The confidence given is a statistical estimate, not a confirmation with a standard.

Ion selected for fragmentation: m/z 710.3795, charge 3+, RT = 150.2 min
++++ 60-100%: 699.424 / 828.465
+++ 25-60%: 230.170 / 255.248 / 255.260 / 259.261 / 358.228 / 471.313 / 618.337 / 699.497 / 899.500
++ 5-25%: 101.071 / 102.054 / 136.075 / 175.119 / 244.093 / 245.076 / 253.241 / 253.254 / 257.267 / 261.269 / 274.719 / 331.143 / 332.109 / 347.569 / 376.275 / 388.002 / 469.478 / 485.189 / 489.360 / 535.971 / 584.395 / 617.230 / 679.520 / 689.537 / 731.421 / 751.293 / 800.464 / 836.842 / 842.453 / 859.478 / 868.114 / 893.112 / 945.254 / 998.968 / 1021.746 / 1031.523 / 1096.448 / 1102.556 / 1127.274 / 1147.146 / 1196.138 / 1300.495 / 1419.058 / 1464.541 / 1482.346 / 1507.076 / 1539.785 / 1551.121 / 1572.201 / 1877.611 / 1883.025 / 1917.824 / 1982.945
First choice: (+229.16)-QILDEAQAGDQIGC(+57.02)LLR
Estimated probability: 0.99
Formula: C87[13C]4H154N25[15N]O30S | Calculated mass: 2128.1149 Da | Precursor mass error: +0.8 ppm | Share of listed intensity explained: 46% | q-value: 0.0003 | Taxon: Mytilus galloprovincialis | Neutral mass: 2128.117 Da | Residues the ladder does not order: G9-D10, G13-L16
Annotated peaks: y1 +R (175.12), y5 (618.34), y6 +I (731.42), y7 +Q (859.48), y9 +GD (1031.52), y10 +A (1102.56), b1 +(+229.16)-Q (358.23), b2 +I (471.31), b3 +L (584.40), b4 +D (699.42), b5 +E (828.47), b6 +A (899.50), y7-NH3 (842.45), a5 (800.46), internal AGD (244.09), internal IGC(+57.02) (331.14), Imm-Q (101.07), Imm-E (102.05), tag ion (230.17)

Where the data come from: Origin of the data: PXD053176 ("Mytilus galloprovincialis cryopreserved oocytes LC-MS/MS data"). Sample source (organism): Mytilus galloprovincialis. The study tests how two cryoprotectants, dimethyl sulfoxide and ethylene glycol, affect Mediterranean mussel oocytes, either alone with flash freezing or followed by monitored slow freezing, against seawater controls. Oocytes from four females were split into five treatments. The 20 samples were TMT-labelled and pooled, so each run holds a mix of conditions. Conditions of this sample: material: oocytes; multiplexed conditions: seawater control, DMSO 1.5 M, ethylene glycol 1.5 M, each cryoprotectant with flash freezing or monitored slow freezing; fraction: 4. The digestion used trypsin. Instrument of acquisition: LTQ Orbitrap Elite.